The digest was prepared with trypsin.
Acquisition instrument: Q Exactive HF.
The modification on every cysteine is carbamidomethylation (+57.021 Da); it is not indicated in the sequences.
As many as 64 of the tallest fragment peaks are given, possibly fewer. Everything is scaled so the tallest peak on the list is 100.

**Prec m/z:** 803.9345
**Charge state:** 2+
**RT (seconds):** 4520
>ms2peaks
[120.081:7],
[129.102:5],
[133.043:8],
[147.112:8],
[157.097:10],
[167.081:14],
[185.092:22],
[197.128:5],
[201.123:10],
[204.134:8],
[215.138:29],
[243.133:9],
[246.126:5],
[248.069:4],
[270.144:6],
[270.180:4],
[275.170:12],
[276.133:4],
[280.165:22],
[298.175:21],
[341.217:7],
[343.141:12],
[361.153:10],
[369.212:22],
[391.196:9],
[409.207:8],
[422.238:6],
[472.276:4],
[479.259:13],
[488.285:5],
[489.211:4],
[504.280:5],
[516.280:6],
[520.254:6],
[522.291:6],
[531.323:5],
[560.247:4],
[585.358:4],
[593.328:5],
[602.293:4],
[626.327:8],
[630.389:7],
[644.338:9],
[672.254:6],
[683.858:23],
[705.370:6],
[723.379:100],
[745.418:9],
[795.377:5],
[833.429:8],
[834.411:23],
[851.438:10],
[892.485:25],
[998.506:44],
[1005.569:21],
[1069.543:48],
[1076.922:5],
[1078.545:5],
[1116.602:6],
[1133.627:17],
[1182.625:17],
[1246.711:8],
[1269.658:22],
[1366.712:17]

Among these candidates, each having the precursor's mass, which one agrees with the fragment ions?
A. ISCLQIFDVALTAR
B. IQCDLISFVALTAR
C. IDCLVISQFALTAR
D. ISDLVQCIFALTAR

The peptide is ISCLQIFDVALTAR (A). Matches (b and y ions) = 10 for A, 2 for B, 1 for C and 2 for D.

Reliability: 0.99
Fragment matches:
120.081	imm F
133.043	imm C(cam)
201.123	b2
343.141	b3-18
361.153	b3
531.323	y5
602.293	b5
630.389	y6
745.418	y7
892.485	y8
1005.569	y9
1116.602	y10-17
1133.627	y10
1246.711	y11